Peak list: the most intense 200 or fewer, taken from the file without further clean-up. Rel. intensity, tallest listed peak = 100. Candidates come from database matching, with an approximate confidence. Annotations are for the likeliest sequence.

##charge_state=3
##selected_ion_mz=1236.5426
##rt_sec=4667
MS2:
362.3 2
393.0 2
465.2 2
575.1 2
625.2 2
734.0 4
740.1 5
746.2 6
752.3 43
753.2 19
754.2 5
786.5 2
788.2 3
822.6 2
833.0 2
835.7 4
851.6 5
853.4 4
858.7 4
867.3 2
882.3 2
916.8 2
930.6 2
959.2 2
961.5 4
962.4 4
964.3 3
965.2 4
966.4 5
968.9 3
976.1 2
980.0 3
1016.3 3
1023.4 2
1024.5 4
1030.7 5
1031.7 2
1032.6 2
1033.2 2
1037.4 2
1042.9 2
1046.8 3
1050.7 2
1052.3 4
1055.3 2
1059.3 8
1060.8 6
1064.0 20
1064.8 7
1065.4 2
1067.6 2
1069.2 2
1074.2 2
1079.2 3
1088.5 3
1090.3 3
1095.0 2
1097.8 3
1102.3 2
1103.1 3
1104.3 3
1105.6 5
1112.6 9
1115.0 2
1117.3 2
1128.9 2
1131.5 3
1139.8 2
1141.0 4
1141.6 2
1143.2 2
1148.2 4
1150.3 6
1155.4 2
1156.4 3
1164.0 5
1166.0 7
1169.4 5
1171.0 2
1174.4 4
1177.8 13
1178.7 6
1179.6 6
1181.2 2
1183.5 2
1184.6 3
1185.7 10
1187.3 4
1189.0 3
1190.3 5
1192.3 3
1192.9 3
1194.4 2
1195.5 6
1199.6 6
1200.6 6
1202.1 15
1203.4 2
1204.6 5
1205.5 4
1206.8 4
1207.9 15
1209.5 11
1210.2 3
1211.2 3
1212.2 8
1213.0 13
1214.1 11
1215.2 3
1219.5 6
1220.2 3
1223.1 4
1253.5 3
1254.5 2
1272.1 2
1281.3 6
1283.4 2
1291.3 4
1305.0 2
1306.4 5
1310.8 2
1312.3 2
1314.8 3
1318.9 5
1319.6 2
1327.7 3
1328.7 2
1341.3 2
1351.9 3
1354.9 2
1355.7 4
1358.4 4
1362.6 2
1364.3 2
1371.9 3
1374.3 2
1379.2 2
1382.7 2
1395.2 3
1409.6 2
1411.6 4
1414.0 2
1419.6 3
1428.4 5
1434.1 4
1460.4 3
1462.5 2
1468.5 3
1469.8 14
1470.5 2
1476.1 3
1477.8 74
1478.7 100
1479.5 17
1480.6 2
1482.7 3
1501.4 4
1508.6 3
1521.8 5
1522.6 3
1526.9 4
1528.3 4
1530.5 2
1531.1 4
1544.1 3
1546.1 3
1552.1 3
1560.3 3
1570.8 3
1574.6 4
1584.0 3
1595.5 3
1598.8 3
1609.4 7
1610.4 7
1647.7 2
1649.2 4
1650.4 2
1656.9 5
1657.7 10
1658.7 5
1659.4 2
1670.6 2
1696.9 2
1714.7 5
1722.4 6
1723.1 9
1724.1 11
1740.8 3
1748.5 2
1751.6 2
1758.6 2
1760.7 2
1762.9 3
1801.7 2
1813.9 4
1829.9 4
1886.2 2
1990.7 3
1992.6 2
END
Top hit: none found
Precursor neutral mass: 3706.606 Da

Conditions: Digested with trypsin. Precursor fragmentation: CID. Fragment tolerance: 0.5 m/z.